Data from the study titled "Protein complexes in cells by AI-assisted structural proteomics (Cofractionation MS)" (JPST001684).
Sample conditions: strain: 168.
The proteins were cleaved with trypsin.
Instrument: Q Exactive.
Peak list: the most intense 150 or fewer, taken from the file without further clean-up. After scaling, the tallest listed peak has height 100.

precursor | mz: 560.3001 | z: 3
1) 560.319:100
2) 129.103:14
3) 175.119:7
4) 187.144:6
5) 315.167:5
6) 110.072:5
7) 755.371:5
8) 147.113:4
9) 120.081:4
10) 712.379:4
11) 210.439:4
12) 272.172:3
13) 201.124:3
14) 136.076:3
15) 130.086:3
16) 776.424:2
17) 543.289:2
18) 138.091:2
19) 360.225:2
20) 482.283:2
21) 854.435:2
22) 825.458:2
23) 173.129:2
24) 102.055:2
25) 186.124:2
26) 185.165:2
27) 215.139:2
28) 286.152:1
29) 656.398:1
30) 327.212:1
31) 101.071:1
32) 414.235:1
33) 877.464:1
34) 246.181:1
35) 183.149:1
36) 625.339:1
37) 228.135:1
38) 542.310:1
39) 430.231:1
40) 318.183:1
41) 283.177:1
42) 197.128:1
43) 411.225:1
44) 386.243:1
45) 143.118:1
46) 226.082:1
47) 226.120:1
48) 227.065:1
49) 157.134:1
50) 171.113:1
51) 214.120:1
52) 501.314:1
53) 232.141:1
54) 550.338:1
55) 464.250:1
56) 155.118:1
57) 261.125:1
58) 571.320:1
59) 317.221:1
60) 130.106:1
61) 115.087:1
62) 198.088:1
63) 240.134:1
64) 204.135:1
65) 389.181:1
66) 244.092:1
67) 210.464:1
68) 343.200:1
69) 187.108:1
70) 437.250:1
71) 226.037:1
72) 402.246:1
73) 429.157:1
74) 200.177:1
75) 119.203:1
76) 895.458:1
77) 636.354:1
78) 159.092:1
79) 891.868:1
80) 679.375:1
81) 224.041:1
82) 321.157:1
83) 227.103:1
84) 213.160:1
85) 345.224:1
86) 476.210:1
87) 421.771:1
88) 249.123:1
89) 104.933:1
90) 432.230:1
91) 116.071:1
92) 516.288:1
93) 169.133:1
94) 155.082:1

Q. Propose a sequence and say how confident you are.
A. RAVPSEDVLSE[+14.0157]HLGR (90%)

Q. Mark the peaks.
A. immonium E 102.06 | immonium H 110.07 | y1 175.12 | y2 232.14 | b3 327.21 | y3 345.22 | y4 482.28 | y5 625.34 | y6 712.38 | b7 755.37 | y7 825.46 | b8 854.44

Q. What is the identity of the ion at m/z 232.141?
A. The peak at m/z 232.141 comes from y2, that is, the last 2 residues (GR), charge 1+.

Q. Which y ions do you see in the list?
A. y1, y2, y3, y4, y5, y6 and y7.